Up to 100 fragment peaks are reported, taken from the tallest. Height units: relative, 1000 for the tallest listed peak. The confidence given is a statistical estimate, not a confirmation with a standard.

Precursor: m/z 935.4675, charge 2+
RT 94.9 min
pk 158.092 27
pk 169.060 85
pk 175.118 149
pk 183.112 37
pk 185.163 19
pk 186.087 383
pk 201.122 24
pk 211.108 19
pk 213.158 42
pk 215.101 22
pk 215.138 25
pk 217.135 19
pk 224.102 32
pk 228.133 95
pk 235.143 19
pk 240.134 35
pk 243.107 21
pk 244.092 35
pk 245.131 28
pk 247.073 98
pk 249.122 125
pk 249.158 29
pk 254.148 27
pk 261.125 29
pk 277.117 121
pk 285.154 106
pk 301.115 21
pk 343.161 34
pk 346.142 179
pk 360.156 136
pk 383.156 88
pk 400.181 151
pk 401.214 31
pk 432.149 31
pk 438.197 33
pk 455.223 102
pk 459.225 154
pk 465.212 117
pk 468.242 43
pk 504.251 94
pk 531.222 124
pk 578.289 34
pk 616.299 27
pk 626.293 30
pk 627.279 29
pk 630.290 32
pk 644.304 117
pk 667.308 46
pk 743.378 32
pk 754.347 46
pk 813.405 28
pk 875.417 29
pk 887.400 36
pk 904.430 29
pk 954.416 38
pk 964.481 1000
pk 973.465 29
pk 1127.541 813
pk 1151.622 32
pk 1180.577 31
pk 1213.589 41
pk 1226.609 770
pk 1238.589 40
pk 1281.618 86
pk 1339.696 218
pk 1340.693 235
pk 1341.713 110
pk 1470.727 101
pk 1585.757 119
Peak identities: 175.118 y1, 504.251 y5, 667.308 y6, 754.347 y7, 964.481 y9, 1127.541 y10, 1226.609 y11, 1339.696 y12, 1470.727 y13, 1585.757 y14, 186.087 b2, 285.154 b3, 400.181 b4, 531.222 b5, 644.304 b6, 743.378 b7, 169.060 b2-NH3, 383.156 b4-NH3, 626.293 b6-H2O, 627.279 b6-NH3, 158.092 a2, 183.112 internal-LS-H2O, 185.163 internal-IV-CO, 201.122 internal-LS, 213.158 internal-IV, 215.101 internal-VD, 217.135 internal-MI-CO, 228.133 internal-QV, 243.107 internal-GGQ, 245.131 internal-MI, 247.073 internal-DM, 261.125 internal-YP, 343.161 internal-QVD, 346.142 internal-VDM, 360.156 internal-DMI, 459.225 internal-VDMI, 1340.693 y12 13C
Peptide: GQVDMIVYPLSYSGGQR
P(correct): 90%
Modifications: none | Elemental formula: C82H128N22O26S | Matched intensity: 80% | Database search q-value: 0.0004 | Residues whose order the peaks leave open: G1-Q2, P9-L10, S13-Q16

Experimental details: Proteins were cut into peptides with trypsin. The mass spectrometer was Q Exactive.